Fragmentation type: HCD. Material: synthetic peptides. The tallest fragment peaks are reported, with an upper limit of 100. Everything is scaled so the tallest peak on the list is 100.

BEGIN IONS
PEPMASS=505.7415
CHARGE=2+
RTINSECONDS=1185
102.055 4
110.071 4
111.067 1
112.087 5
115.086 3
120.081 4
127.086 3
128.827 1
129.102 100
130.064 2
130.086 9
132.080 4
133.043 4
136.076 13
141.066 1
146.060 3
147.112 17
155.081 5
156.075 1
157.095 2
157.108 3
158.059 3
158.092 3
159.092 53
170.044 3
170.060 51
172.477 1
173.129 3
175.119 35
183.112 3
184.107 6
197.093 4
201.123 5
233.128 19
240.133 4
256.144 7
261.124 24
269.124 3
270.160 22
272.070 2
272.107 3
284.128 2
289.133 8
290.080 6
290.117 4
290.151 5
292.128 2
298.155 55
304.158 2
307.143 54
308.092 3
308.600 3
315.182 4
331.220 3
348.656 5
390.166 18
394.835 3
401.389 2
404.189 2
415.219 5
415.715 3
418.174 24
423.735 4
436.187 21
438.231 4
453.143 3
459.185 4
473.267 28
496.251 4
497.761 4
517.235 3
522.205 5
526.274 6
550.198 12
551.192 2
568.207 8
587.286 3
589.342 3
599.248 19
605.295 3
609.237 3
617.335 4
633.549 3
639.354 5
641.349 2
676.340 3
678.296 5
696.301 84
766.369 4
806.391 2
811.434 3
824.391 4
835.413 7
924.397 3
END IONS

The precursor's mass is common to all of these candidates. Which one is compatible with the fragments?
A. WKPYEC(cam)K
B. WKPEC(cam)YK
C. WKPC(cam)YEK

A, that is, WKPYEC(cam)K.

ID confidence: 0.99
Assigned peaks:
- y1, 147.112
- y2, 307.143
- y3, 436.187
- y4, 599.248
- y5, 696.301
- y5^2, 348.656
- y6, 824.391
- b2, 315.182
- y1-18, 129.102
- y1-17, 130.086
- y2-18, 289.133
- y2-17, 290.117
- y3-18, 418.174
- y5-18, 678.296
- y6-18, 806.391
- y6-17^2, 404.189
- b2-17, 298.155
- internal-PY-28, 233.128
- internal-PY, 261.124
- internal-EC(cam)-18, 272.070
- internal-EC(cam), 290.080
- internal-PYE, 390.166
- internal-YEC(cam), 453.143
- internal-PYEC(cam), 550.198
- immonium E, 102.055
- immonium C(cam), 133.043
- immonium Y, 136.076
- immonium W, 159.092